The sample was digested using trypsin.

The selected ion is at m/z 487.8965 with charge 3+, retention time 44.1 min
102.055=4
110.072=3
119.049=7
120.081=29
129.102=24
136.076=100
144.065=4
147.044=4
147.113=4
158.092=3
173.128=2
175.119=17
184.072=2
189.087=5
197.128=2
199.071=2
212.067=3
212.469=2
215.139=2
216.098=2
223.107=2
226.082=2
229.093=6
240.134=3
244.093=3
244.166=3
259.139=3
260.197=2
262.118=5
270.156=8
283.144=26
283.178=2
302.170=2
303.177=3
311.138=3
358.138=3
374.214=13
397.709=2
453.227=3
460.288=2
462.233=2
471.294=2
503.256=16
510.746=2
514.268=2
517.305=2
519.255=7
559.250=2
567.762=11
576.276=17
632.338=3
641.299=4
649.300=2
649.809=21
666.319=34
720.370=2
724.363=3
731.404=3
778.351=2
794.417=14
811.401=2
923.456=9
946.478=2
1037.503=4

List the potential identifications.
YFNNEKYEAQR
Conf.: 0.99

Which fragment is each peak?
102.055: Imm-E | 120.081: Imm-F | 136.076: Imm-Y | 158.092: y1-17 | 175.119: y1 | 216.098: internal NE-28 | 226.082: internal NE-18 | 229.093: internal NN | 244.093: internal NE | 262.118: internal FN | 283.144: a2 | 303.177: y2 | 311.138: b2 | 358.138: internal NNE | 374.214: y3 | 397.709: y6(2+) | 453.227: y7-18(2+) | 462.233: y7(2+) | 503.256: y4 | 519.255: y8(2+) | 567.762: y9-17(2+) | 576.276: y9(2+) | 641.299: y10-17(2+) | 649.809: y10(2+) | 666.319: y5 | 778.351: b6-18 | 794.417: y6 | 923.456: y7 | 1037.503: y8

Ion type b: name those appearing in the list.
b2.

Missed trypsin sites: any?
The peptide has 1, after K6.